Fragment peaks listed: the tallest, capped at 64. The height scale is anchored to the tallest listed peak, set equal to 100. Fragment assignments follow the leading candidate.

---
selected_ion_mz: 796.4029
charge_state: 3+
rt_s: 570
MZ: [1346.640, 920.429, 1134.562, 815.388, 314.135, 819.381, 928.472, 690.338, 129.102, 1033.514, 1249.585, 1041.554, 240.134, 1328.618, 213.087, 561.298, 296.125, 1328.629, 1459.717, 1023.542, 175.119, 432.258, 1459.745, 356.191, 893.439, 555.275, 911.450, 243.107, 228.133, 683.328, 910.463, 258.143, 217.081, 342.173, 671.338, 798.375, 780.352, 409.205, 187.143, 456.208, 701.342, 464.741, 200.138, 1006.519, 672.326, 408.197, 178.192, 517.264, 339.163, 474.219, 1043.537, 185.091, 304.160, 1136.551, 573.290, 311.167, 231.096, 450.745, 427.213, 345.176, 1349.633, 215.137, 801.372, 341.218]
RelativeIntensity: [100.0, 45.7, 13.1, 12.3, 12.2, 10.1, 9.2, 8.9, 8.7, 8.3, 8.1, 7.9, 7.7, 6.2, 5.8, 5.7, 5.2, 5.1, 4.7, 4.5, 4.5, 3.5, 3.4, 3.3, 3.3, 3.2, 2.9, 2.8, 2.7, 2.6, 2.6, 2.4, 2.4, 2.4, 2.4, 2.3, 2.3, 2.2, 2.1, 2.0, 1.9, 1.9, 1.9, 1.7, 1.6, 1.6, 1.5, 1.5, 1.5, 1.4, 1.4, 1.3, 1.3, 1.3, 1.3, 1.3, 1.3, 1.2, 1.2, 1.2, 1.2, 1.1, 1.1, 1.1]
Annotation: 175.119 [y1], 185.091 [internal PD-CO], 187.143 [internal TI-CO], 200.138 [internal VQ-CO], 213.087 [internal PD], 215.137 [internal TI], 217.081 [internal SE], 228.133 [internal VQ], 231.096 [internal TE], 240.134 [b2-H2O], 243.107 [internal QN], 258.143 [b2], 296.125 [internal PDT-H2O], 304.160 [y2], 314.135 [internal PDT], 341.218 [internal NLL], 342.173 [b6-H2O²⁺], 345.176 [b3], 356.191 [internal QNL], 408.197 [b7²⁺], 432.258 [y3], 456.208 [b4-H2O], 464.741 [b8²⁺], 474.219 [b4], 517.264 [y8²⁺], 555.275 [b5-H2O], 561.298 [y4], 573.290 [b5], 672.326 [y5-H2O], 683.328 [b6-H2O], 690.338 [y5], 701.342 [b6], 801.372 [y6-H2O], 815.388 [b7], 819.381 [y6], 910.463 [b8-H2O], 911.450 [b8-NH3], 920.429 [y7], 928.472 [b8], 1023.542 [b9-H2O], 1033.514 [y8], 1041.554 [b9], 1134.562 [y9], 1249.585 [y10], 1328.629 [y11-H2O], 1346.640 [y11], 1459.717 [y12]
Proposed peptide: EKSEVQNLLPDTITEEEKER (near certain)
Error: +0.2 ppm
Matched intensity: 89%
Backbone bonds with an ion: 18 of 19
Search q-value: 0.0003
Precursor neutral mass: 2386.187 Da
Residues whose order the peaks leave open: E1-K2

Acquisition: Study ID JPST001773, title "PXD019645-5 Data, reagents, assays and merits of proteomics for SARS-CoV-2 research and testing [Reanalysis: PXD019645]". Deep-scale proteomes of cell line models used in SARS-CoV-2 research (Calu-3, Caco-2, ACE2-transfected A549, Vero E6) and proteome changes upon viral infection of Vero E6 cells, reanalysed here. Proteins were subjected to digestion with trypsin. The peptides were measured on Orbitrap Fusion Lumos.